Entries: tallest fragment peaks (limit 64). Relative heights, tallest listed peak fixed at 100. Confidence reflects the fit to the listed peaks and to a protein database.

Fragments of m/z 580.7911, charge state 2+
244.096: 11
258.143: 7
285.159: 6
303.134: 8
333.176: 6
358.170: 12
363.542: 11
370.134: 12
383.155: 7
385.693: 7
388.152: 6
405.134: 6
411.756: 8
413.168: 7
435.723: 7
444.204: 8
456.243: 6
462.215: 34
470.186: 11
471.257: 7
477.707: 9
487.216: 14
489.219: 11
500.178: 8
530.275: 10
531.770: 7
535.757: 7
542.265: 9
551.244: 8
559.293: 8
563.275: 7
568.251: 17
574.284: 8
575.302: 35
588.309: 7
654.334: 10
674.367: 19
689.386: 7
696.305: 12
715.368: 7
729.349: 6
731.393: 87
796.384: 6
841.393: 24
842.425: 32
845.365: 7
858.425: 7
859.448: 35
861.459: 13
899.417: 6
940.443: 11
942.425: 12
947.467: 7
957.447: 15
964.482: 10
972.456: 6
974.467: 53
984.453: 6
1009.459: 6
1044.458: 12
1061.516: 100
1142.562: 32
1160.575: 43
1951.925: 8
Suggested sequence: VSDQGVIEDAK (confidence 0.99)
Chemical formula: C48H81N13O20 | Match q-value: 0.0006 | Neutral mass: 1159.568 Da | Order not fixed by the main ion series: D9-K11
Peaks accounted for: 333.176 [y3], 413.168 [b4-NH3], 444.204 [y4-H2O], 462.215 [y4], 470.186 [b5-NH3], 487.216 [b5], 575.302 [y5], 674.367 [y6], 731.393 [y7], 842.425 [y8-NH3], 859.448 [y8], 957.447 [y9-NH3], 974.467 [y9], 1061.516 [y10], 1160.575 [prec]

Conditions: The digestion used trypsin. Measured on timsTOF Pro.